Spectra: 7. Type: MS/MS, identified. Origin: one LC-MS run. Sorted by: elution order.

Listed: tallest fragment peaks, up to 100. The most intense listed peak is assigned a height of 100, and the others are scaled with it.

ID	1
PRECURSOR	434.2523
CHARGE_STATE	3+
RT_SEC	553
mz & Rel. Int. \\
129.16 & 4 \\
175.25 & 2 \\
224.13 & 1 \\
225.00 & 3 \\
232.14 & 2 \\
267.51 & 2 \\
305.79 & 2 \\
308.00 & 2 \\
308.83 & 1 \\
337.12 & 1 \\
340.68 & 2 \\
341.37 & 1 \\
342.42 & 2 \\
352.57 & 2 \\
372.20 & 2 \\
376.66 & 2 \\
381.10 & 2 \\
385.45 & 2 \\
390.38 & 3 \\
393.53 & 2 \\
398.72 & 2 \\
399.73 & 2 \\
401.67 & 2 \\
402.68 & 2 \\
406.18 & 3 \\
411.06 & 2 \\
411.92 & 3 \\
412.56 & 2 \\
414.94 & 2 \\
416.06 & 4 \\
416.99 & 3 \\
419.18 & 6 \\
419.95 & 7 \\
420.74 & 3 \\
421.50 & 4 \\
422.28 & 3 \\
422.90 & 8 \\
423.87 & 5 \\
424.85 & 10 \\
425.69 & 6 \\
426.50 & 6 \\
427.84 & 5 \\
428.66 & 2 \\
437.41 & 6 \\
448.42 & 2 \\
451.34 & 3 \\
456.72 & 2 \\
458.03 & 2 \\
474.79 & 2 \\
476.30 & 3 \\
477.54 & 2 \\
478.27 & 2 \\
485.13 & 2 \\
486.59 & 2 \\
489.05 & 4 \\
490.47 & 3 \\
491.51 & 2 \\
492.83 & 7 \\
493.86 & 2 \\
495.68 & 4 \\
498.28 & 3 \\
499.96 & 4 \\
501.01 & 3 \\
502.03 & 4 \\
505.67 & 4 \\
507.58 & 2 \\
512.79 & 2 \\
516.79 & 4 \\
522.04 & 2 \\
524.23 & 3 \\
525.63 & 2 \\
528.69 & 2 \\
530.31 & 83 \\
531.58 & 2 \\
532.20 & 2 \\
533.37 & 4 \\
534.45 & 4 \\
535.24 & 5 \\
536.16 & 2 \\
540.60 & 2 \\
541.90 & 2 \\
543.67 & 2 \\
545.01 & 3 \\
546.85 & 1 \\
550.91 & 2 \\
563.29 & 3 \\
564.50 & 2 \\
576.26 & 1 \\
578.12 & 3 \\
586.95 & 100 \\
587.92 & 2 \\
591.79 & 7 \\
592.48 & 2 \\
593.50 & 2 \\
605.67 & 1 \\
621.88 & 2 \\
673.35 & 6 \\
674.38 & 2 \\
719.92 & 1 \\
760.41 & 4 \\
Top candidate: KIGELSGGQKQR - 99%
Fragment ions:
ion	m/z
y1	175.25
y10++	530.31
y11++	586.95
y6	673.35
y6 isotope	674.38
y7	760.41

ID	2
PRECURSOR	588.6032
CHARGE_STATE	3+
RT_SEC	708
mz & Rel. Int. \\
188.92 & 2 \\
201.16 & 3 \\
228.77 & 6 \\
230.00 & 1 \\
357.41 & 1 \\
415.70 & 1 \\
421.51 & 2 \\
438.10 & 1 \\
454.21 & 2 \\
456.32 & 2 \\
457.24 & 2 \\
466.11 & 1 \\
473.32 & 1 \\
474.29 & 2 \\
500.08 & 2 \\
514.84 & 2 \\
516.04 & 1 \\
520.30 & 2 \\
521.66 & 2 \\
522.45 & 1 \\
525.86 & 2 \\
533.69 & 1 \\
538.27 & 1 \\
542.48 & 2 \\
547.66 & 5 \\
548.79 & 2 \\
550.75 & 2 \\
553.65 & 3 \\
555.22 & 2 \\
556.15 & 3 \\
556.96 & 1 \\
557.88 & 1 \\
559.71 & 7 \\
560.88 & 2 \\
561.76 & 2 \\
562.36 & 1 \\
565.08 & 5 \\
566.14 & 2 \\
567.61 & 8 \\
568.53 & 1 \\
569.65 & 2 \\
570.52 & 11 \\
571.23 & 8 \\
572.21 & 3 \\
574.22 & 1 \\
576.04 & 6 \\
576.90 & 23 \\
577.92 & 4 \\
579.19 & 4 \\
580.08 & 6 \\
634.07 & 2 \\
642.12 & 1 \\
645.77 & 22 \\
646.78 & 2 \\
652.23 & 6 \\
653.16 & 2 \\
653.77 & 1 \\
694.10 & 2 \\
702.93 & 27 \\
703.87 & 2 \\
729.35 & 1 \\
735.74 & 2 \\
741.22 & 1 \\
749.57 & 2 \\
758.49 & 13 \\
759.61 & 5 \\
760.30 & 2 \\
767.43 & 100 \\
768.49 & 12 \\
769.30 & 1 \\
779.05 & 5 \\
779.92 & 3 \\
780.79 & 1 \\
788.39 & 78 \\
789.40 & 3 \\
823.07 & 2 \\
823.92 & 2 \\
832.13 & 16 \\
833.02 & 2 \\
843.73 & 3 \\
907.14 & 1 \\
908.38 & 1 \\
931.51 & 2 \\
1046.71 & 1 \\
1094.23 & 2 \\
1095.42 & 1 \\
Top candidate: STGNNPVYTTSGERGHS - 99%
Fragment ions:
ion	m/z
b2	188.92
b5	474.29
b6	571.23
b6 isotope	572.21
y12++ or b13-H2O++	645.77
b7-H2O	652.23
b7-H2O isotope	653.16
y13++	702.93
y15++	788.39

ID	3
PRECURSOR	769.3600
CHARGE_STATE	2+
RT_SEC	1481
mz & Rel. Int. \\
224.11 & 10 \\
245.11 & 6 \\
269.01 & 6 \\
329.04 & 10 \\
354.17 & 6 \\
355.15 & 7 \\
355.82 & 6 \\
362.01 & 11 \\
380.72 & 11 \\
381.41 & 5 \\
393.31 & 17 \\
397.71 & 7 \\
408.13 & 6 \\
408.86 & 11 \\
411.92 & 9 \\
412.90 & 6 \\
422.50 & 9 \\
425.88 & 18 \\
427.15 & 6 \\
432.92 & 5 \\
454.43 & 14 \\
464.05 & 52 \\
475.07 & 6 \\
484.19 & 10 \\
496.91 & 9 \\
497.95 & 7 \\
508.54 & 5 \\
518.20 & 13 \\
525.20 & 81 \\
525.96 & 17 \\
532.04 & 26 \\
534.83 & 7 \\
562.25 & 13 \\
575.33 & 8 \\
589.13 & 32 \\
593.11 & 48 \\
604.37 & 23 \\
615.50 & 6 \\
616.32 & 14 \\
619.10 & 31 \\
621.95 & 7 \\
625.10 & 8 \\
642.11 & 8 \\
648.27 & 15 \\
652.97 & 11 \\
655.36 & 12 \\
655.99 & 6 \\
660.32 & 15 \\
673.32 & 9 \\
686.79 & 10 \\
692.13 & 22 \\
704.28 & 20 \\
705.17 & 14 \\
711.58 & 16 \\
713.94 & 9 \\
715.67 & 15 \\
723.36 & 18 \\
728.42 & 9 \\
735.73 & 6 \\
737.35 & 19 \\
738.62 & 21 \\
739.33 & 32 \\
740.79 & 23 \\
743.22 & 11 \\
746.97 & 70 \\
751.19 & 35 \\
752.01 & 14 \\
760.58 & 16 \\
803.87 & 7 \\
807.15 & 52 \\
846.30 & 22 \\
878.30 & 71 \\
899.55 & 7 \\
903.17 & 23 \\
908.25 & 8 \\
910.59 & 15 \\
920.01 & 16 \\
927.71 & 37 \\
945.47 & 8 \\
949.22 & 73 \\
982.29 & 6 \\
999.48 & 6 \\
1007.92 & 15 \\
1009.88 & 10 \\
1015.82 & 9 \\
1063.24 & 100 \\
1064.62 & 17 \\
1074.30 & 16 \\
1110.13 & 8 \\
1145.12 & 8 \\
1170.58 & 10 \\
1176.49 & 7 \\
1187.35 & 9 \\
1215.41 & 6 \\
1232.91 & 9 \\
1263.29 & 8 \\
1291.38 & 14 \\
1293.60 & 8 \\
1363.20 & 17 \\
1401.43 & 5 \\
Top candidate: M[Oxidation]VDLNAADVEAAM[Oxidation]R - 99%
Fragment ions:
ion	m/z
b3	362.01
y4	464.05
b4	475.07
y10++	532.04
b5	589.13
y5	593.11
b6-H2O	642.11
y6	692.13
y7	807.15
b8	846.30
y8	878.30
y9	949.22
y10	1063.24
b10	1074.30
y11	1176.49
y12	1291.38

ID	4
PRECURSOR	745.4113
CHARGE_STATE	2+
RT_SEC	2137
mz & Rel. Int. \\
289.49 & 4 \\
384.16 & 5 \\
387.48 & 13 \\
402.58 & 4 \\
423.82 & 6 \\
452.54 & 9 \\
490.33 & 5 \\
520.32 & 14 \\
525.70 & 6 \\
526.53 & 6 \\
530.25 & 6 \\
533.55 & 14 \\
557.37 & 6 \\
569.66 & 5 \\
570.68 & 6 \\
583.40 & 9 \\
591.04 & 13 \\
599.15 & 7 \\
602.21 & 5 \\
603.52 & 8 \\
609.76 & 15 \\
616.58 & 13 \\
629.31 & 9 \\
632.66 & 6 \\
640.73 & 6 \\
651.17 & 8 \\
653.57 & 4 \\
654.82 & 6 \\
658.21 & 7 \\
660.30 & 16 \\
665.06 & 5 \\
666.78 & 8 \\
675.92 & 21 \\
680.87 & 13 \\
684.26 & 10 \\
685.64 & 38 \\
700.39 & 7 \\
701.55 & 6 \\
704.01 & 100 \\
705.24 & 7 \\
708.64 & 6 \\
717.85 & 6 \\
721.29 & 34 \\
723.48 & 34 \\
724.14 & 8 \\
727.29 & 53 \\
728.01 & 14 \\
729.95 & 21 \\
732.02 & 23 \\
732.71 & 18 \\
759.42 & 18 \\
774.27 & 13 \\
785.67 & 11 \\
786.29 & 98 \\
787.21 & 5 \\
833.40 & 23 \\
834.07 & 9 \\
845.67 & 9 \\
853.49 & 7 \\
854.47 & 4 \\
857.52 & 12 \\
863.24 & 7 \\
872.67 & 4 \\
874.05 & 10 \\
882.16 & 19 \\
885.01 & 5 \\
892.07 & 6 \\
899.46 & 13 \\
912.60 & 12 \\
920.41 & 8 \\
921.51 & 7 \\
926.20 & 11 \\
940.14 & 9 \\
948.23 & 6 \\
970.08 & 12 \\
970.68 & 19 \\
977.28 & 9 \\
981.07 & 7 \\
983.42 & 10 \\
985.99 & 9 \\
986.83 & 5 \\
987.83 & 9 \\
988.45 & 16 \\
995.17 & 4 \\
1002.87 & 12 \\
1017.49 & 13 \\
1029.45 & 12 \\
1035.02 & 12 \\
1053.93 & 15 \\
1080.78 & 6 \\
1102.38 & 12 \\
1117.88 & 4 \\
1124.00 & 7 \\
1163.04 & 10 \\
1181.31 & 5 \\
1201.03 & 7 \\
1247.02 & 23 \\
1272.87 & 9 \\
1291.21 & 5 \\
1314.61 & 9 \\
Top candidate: GITTFALPETAVNR - 99%
Fragment ions:
ion	m/z
b5	520.32
b6	591.04
y11++	609.76
y12++	660.30
y7	786.29
y7 isotope	787.21
y8	899.46
y9	970.68
b11	1102.38

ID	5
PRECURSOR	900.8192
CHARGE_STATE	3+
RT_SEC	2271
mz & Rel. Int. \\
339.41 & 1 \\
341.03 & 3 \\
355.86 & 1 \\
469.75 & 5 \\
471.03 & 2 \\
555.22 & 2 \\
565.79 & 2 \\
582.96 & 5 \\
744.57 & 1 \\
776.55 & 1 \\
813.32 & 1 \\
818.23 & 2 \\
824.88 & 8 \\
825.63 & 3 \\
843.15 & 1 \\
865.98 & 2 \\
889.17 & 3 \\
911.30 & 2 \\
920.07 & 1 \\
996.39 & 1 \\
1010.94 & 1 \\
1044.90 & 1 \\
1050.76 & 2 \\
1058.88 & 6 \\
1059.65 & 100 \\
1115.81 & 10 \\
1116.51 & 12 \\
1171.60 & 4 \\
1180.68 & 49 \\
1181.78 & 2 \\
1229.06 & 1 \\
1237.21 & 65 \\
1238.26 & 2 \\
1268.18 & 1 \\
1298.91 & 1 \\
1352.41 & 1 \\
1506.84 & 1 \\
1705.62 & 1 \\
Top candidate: NIIEIPLSDAEQEKMDLSANTLKK - 90%
Fragment ions:
ion	m/z
b3	341.03
b5	582.96
y22+++	824.88
y19++	1059.65
y20++	1116.51
y21-H2O++	1171.60
y21++	1180.68
y22++	1237.21

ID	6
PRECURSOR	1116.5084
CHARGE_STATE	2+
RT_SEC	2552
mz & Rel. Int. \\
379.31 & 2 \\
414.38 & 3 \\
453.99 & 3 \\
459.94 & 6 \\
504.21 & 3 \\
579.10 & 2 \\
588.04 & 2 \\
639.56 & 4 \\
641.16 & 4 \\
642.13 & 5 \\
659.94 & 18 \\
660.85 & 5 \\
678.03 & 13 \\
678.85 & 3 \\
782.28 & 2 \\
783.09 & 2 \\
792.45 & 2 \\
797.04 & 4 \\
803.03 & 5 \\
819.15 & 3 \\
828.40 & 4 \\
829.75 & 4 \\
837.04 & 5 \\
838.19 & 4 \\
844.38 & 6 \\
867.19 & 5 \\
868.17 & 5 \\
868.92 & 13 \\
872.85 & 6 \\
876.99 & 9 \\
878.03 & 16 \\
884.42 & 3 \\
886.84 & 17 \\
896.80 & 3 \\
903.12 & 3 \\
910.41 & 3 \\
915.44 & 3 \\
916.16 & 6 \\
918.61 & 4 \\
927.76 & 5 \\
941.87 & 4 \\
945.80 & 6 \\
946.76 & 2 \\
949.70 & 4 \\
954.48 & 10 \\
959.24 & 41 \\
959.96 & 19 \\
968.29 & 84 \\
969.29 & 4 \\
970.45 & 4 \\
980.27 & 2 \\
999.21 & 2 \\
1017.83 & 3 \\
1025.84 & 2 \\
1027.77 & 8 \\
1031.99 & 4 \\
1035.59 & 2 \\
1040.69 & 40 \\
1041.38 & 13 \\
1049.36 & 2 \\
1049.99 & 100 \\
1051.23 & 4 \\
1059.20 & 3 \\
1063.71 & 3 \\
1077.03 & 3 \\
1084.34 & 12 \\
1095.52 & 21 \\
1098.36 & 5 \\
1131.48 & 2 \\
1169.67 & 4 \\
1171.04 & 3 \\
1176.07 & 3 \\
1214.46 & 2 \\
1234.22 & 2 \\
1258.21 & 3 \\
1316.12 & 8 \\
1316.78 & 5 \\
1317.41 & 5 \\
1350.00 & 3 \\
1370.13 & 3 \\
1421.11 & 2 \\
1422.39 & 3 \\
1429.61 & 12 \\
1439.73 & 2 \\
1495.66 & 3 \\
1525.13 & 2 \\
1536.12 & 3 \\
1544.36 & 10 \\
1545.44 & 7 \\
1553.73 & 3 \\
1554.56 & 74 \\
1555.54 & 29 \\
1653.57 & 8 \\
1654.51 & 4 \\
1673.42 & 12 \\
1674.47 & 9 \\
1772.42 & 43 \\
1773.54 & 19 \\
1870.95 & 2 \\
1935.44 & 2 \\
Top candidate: SDAGM[Oxidation]TVPSHGLFLDEVYYD - 99%
Fragment ions:
ion	m/z
b6	579.10
b7-H2O	659.94
b7-H2O isotope	660.85
b7	678.03
b7 isotope	678.85
y6	803.03
y15-H2O++	868.92
y15++ or b17-H2O++	878.03
b17++	886.84
y7	916.16
b18-H2O++	959.24
b18++	968.29
b10	999.21
b19-H2O++	1040.69
b19++	1049.99
b13	1316.12
b14	1429.61
b15	1544.36
b15 isotope	1545.44
y13	1554.56
y13 isotope	1555.54
y14	1653.57
y14 isotope	1654.51
b16	1673.42
b16 isotope	1674.47
b17	1772.42
b17 isotope	1773.54

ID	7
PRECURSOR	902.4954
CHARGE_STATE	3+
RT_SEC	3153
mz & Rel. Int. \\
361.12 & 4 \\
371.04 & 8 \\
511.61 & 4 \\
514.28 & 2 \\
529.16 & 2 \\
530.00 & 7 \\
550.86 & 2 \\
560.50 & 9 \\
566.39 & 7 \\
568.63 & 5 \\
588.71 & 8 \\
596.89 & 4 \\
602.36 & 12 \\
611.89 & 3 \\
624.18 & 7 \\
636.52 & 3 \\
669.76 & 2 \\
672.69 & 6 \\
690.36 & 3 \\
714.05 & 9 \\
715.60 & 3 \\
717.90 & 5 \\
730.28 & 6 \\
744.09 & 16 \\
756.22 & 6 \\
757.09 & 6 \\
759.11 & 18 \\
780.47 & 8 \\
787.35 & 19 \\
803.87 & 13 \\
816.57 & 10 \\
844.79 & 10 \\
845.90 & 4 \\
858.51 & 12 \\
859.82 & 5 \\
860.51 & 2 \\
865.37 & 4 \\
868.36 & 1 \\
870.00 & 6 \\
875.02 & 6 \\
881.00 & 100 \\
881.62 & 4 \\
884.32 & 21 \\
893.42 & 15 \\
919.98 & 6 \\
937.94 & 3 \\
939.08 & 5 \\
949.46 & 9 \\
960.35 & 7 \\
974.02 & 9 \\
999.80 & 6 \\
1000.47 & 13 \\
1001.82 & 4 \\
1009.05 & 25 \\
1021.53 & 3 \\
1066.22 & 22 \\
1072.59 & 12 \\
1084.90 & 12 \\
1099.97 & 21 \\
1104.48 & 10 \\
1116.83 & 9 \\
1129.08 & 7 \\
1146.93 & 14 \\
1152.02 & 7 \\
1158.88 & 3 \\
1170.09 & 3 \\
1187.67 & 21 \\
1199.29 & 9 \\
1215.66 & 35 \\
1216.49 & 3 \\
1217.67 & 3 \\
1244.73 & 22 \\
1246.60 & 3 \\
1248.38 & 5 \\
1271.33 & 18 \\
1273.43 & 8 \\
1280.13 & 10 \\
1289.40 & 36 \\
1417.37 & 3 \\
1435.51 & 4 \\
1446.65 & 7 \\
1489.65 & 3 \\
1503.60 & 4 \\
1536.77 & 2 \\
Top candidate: KM[Oxidation]LADLAVTDAAAFTAVAEQAKAALAK - 99%
Fragment ions:
ion	m/z
a3	361.12
y13++	636.52
b14++	717.90
b7 or b15-H2O++	759.11
b16++	803.87
y17++	816.57
b8	858.51
y20++	974.02
y10	1000.47
y22++	1066.22
b22++	1116.83
y25++	1215.66
b25++	1244.73
b26++ or y26-H2O++	1280.13
y26++	1289.40
y15	1489.65

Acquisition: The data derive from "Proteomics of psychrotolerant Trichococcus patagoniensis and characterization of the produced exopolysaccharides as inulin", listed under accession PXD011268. The sample material stems from Trichococcus patagoniensis. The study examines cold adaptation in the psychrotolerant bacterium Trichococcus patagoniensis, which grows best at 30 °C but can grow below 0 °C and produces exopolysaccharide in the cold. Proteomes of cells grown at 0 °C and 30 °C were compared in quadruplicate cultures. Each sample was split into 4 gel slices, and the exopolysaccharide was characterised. Sample conditions: strain: DSM 18806T; material: cells; treatment: growth at 0 °C; extract: French press lysate, in-gel tryptic digest; fraction: gel slice d. Cleavage enzyme: trypsin. Setup: LTQ Orbitrap, CID. MS2 resolution: low (0.5 m/z tolerance).